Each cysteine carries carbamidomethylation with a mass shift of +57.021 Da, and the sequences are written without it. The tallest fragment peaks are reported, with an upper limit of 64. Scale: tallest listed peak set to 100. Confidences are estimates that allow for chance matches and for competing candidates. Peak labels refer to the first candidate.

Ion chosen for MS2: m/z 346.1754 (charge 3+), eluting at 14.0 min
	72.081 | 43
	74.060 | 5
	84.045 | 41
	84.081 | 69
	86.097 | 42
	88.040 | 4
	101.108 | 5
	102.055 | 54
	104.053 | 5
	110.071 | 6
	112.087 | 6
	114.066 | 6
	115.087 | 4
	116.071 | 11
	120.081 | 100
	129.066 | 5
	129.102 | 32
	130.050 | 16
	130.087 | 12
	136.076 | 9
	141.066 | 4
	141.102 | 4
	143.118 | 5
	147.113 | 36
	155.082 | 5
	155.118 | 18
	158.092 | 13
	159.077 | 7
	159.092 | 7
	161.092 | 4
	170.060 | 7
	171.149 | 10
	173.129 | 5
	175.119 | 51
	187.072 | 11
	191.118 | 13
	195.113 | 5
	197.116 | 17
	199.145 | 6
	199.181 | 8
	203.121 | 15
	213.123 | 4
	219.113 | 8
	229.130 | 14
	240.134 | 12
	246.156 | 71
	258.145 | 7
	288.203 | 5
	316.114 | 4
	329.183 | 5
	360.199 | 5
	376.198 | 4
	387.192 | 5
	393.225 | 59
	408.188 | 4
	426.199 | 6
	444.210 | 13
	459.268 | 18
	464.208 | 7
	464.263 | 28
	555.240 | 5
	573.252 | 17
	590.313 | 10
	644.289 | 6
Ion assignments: 175.119 = y1 +R, 246.156 = y2 +A, 393.225 = y3 +F, 197.116 = y3++, 464.263 = y4 +A, 258.145 = b2 +KE, 387.192 = b3 +E, 444.210 = b4 +G, 573.252 = b5 +E, 644.289 = b6 +A, 158.092 = y1-NH3, 229.130 = y2-NH3, 376.198 = y3-NH3, 240.134 = b2-H2O, 426.199 = b4-H2O, 555.240 = b5-H2O, 101.108 = a1, 159.077 = int. EG-CO, 187.072 = int. EG, 191.118 = int. AF-CO, 219.113 = int. AF, 316.114 = int. EEG, 84.045 = imm(E-H2O), 84.081 = imm(K-NH3), 102.055 = imm(E), 112.087 = imm(R-NH3), 120.081 = imm(F)
Candidate peptides:
- KEEGEAFAR (99%)
PTMs: none
Calculated mass: 1035.4985 Da
Precursor error: +5.6 ppm
Cleavages seen: 7 of 8
Observed mass: 1035.504 Da
Order taken from the database: K1-E2

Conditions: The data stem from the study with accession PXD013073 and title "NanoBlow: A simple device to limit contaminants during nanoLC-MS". Species sampled: Mus musculus. Whole mouse brain lysed in SDC, reduced/alkylated, trypsin digested, HLB-SPE cleanup; Easy-nLC 1000 with 7 cm C18-AQ column, 12 or 120 min gradients, Q Exactive positive mode, top-15 DDA HCD. Experimental condition: material: brain tryptic digest; dose: 100 ng peptide injected. Proteolysis: trypsin. Tandem mass spectra were obtained on Q Exactive by means of HCD fragmentation.